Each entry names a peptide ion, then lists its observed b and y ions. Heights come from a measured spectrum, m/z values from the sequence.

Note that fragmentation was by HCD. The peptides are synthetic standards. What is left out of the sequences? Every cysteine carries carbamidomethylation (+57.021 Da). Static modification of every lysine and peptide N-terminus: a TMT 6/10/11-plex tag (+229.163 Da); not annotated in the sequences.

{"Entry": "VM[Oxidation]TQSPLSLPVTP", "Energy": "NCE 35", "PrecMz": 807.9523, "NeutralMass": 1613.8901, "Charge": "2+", "MZ": [116.071,217.118,329.239,413.239,476.274,577.322,705.380,792.412,1002.549,1089.581,1202.665], "relInt": [30,79,15,30,10,11,39,100,17,48,30], "assignment": ["y1","y2","b1","y4","b2","b3","b4","b5","b7","b8","b9"]}

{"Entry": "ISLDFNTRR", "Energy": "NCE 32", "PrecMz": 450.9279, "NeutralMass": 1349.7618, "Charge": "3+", "MZ": [175.119,216.638,273.659,343.254,347.193,404.707,430.286,432.268,504.765,543.370,546.311,588.832,658.397,693.379,805.466], "relInt": [14,2,2,7,100,2,15,1,8,8,2,7,59,1,4], "assignment": ["y1","y3^2+","y4^2+","b1","y5^2+","y6^2+","b2","y3","y8^2+","b3","y4","b8^2+","b4","y5","b5"]}

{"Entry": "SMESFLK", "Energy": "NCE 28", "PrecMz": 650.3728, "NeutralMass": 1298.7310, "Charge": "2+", "MZ": [317.202,376.276,448.243,489.360,577.285,636.428,664.317,723.460,811.386,852.503,924.470,983.543], "relInt": [60,100,37,43,77,38,32,74,33,46,38,43], "assignment": ["b1","y1","b2","y2","b3","y3","b4","y4","b5","y5","b6","y6"]}

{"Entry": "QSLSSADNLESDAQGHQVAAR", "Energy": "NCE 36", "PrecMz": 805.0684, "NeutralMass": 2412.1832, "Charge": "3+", "MZ": [175.119,317.193,341.193,358.229,416.262,445.261,469.252,544.320,558.345,645.377,681.379,732.409,738.401,803.446,866.459,918.473,937.496,999.472,1032.516,1052.523,1139.555,1268.598], "relInt": [42,13,14,12,31,12,18,32,52,36,34,16,73,46,33,92,40,13,100,17,87,48], "assignment": ["y1","y3","y6^2+","b1","y4","b2","y9^2+","y5","b3","b4","y6","b5","y7","b6","y8","b7","y9","b17^2+","b8","y10","y11","y12"]}

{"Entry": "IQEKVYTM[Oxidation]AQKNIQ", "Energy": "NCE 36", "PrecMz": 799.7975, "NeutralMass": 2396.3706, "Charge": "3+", "MZ": [147.076,260.160,343.254,374.203,471.313,479.310,528.845,600.355,610.376,660.900,731.461,734.418,769.936,833.966,859.520,930.557,957.613,964.040,1012.594,1028.069,1056.682,1178.640,1219.745,1320.793,1341.703], "relInt": [26,6,74,2,32,82,100,40,85,71,35,8,5,3,23,24,11,2,4,4,11,3,8,6,4], "assignment": ["y1","y2","b1","y3","b2","b4^2+","b5^2+","b3","b6^2+","b7^2+","y4","b8^2+","b9^2+","b10^2+","y5","y6","b4","y12^2+","b11^2+","y13^2+","b5","y8","b6","b7","y9"]}

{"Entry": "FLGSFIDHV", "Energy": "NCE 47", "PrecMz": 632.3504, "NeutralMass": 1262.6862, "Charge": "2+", "MZ": [255.145,370.172,377.239,490.323,547.344,634.376,781.445,894.529,1009.556], "relInt": [50,9,93,41,56,100,29,4,11], "assignment": ["y2","y3","b1","b2","b3","b4","b5","b6","b7"]}

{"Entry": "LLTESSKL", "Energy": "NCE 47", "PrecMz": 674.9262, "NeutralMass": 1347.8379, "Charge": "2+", "MZ": [343.254,456.338,489.360,557.386,576.392,663.424,686.429,773.461,792.466,860.493,893.514,1006.598], "relInt": [100,39,13,17,11,12,16,7,5,3,10,6], "assignment": ["b1","b2","y2","b3","y3","y4","b4","b5","y5","b6","y6","y7"]}

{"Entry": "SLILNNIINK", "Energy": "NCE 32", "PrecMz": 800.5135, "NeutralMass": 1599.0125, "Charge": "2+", "MZ": [317.202,376.276,430.286,490.319,543.370,603.403,656.454,716.487,770.497,830.530,884.540,944.573,997.624,1057.657,1110.708,1170.741,1224.751,1283.825], "relInt": [40,38,72,61,100,60,49,21,33,32,44,53,43,75,27,29,11,14], "assignment": ["b1","y1","b2","y2","b3","y3","b4","y4","b5","y5","b6","y6","b7","y7","b8","y8","b9","y9"]}

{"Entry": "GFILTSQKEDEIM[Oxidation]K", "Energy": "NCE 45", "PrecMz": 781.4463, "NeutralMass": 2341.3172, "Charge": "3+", "MZ": [287.192,376.276,434.260,547.344,660.428,667.416,731.937,761.476,789.451,848.508,853.972,976.567,1577.894], "relInt": [53,44,100,74,44,3,6,24,30,12,9,10,3], "assignment": ["b1","y1","b2","b3","b4","b8^2+","b9^2+","b5","b10^2+","b6","b11^2+","b7","b10"]}

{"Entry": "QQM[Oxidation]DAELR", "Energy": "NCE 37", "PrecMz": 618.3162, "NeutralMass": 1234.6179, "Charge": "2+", "MZ": [175.119,288.203,358.229,417.246,486.287,488.283,603.310,633.323,748.350,819.387,878.404,948.429,1061.513], "relInt": [75,63,45,4,25,100,13,4,21,9,2,26,6], "assignment": ["y1","y2","b1","y3","b2","y4","y5","b3","b4","b5","y7","b6","b7"]}

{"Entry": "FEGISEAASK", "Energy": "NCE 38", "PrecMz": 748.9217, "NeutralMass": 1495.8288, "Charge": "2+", "MZ": [376.276,377.239,463.308,506.281,534.345,563.303,605.382,676.387,734.425,763.419,821.457,892.461,934.541,963.498,991.562,1034.536,1120.605], "relInt": [60,73,73,93,56,100,73,63,26,37,87,61,11,49,43,31,32], "assignment": ["y1","b1","y2","b2","y3","b3","y4","b4","y5","b5","y6","b6","y7","b7","y8","b8","y9"]}